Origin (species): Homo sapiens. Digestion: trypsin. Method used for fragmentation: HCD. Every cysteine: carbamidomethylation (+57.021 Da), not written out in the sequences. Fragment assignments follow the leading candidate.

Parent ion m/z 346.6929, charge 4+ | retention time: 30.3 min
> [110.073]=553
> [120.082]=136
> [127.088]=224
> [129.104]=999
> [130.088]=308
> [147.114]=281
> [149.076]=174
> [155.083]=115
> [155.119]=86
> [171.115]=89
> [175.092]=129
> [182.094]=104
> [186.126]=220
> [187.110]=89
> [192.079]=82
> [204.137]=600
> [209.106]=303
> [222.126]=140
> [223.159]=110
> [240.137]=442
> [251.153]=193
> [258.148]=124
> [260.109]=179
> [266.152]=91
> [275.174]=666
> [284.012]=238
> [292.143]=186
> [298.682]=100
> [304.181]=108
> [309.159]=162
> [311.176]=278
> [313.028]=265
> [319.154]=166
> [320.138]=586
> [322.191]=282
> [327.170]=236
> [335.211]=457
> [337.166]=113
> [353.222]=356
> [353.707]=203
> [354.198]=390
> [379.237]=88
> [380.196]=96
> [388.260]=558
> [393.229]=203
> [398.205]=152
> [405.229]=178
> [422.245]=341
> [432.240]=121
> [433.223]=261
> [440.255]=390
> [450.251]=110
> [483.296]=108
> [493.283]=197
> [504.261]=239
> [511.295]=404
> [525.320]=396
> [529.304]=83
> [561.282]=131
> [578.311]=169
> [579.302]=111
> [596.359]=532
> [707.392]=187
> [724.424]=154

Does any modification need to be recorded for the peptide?
None to report.

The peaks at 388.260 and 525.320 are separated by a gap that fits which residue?
The peaks are 137.060 apart, matching histidine (H) with residue mass 137.059.

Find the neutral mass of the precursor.
Neutral mass: 1382.742 Da; formula: (m/z − 1.00728) × 4.

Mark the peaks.
110.073 Imm-H; 129.104 y1-H2O; 130.088 y1-NH3; 147.114 y1; 186.126 y2-H2O; 187.110 y2-NH3; 204.137 y2; 209.106 internal AH; 223.159 internal HL-CO; 240.137 b2-H2O; 251.153 internal HL; 258.148 b2; 260.109 internal MQ; 275.174 y3; 298.682 y6++; 322.191 internal AHL; 337.166 internal QAH; 353.222 b3-H2O; 354.198 y7-NH3++; 388.260 y4; 393.229 internal AHLA; 440.255 b4-H2O; 450.251 internal QAHL; 511.295 b5-H2O; 525.320 y5; 529.304 b5; 596.359 y6; 707.392 y7-NH3; 724.424 y7

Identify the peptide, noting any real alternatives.
EKLSAMQAHLAGK
Est. probability: 0.99

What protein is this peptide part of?
Forkhead box protein P3 (FOXP3, Q9BZS1), residues 251 to 263.

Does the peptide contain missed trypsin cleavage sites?
1 altogether: after K2.

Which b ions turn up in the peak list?
b2 and b5.